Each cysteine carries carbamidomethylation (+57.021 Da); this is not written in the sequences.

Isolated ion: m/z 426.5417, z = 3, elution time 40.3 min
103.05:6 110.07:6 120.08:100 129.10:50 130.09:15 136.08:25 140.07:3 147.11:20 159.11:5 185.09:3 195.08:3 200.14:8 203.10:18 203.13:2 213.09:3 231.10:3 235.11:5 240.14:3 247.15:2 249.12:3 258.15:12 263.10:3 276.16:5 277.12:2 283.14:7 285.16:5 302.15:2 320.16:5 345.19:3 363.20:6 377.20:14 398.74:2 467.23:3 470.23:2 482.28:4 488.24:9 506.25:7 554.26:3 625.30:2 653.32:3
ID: AKYFDFETEK (confidence 99%)
Modifications: none
Precursor mass error: +4.5 ppm
Matched intensity: 84%
Bonds covered: 7 of 9
From protein: Putative sugar transporter subunit: ATP-binding component of ABC superfamily transporter (ycjV, A0A0B7H0P6)
Location: 352-361
Precursor neutral mass: 1276.603 Da
Stretches of unproven order: A1-K2, F4-D5
Matched peaks: 120.08 immonium F, 129.10 y1-H2O, 130.09 y1-NH3, 136.08 immonium Y, 147.11 y1, 200.14 b2, 203.10 int ET-CO, 213.09 int ET-H2O, 231.10 int ET, 235.11 int FD-CO, 249.12 int FE-CO, 258.15 y2-H2O, 263.10 int FD, 276.16 y2, 277.12 int FE, 345.19 b3-H2O, 363.20 b3, 377.20 y3, 488.24 y4-H2O, 506.25 y4, 554.26 int KYFD, 625.30 b5, 653.32 y5

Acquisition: Sample details: material: cell pellet. enzyme=trypsin. Analysis was carried out on Q Exactive.